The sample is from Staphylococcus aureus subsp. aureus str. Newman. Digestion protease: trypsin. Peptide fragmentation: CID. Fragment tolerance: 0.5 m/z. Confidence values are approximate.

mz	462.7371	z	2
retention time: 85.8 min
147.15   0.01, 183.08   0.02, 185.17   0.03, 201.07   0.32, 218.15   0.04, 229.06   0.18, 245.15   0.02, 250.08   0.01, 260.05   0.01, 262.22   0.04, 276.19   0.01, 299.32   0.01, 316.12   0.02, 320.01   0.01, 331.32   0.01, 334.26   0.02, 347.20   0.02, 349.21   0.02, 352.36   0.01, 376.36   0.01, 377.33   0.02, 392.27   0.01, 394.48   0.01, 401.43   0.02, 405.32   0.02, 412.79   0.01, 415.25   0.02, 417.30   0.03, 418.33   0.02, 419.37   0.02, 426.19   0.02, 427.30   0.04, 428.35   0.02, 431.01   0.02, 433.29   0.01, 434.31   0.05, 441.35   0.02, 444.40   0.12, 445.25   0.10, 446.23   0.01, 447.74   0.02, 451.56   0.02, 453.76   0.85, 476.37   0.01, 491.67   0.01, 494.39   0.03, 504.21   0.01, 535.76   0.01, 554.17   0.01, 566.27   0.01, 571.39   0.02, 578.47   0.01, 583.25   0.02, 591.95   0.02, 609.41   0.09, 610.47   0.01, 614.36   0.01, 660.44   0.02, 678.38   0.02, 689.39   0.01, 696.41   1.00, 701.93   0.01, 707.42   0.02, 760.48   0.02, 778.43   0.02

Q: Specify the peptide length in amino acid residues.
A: Residue count: 8.

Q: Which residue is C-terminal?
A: That is lysine (K).

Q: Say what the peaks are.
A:
* 218.15 = y2
* 494.39 = y4
* 609.41 = y5
* 696.41 = y6
* 229.06 = b2
* 316.12 = b3
* 707.42 = b6
* 778.43 = b7
* 201.07 = a2
* 453.76 = parent-H2O++
* 610.47 = y5 M+1

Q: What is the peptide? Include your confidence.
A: DLSDYIAK
Reliability: 0.99
Could also be: none in contention

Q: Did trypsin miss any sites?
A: It has none.

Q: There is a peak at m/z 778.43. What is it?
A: The signal at m/z 778.43 corresponds to b7, namely the first 7 residues (DLSDYIA), charge 1+.

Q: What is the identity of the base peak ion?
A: That's y6 at m/z 696.41, in other words the last 6 residues (SDYIAK), charge 1+.